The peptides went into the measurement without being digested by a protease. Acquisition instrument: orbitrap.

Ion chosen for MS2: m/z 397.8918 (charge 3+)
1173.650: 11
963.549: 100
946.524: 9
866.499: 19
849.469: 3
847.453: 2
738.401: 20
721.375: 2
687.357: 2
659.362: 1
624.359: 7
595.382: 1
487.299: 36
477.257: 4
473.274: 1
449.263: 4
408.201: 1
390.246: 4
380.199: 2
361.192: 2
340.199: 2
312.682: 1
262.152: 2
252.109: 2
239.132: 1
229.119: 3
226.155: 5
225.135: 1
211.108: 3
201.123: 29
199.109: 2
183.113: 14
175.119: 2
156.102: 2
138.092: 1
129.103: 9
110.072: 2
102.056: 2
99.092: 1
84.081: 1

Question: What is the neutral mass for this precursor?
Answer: 1190.654 Da, which is the difference m/z − 1.00728 multiplied by 3.

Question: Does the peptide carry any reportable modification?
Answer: No, none to report.

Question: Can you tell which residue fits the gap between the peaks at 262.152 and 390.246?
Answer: The peaks are 128.094 apart, matching lysine (K) with residue mass 128.095.

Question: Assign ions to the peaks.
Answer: 175.119 -> y(1) +R, 262.152 -> y(2) +S, 390.246 -> y(3) +K, 487.299 -> y(4) +P, 624.359 -> y(5) +H, 312.682 -> y(5)++, 738.401 -> y(6) +N, 866.499 -> y(7) +K, 963.549 -> y(8) +P, 229.119 -> b(2) +EV, 721.375 -> y(6)-NH3, 361.192 -> y(6)-NH3++, 849.469 -> y(7)-NH3, 946.524 -> y(8)-NH3, 473.274 -> y(8)-H2O++, 211.108 -> b(2)-H2O, 687.357 -> b(6)-H2O, 102.056 -> a(1), 201.123 -> a(2), 226.155 -> internal PK, 252.109 -> internal NH, 340.199 -> internal PKN, 477.257 -> internal PKNH, 84.081 -> imm. K-NH3, 110.072 -> imm. H

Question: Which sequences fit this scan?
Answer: EVPKNHPKSR 0.99

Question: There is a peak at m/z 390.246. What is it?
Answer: m/z 390.246, ion y(3), the last 3 residues (KSR), charge 1+.

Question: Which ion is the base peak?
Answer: The peak at m/z 963.549 is y(8): the last 8 residues (PKNHPKSR), charge 1+.

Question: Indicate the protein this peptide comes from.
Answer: Serine/threonine-protein kinase N2 (PKN2, Q16513), residues 281 to 290.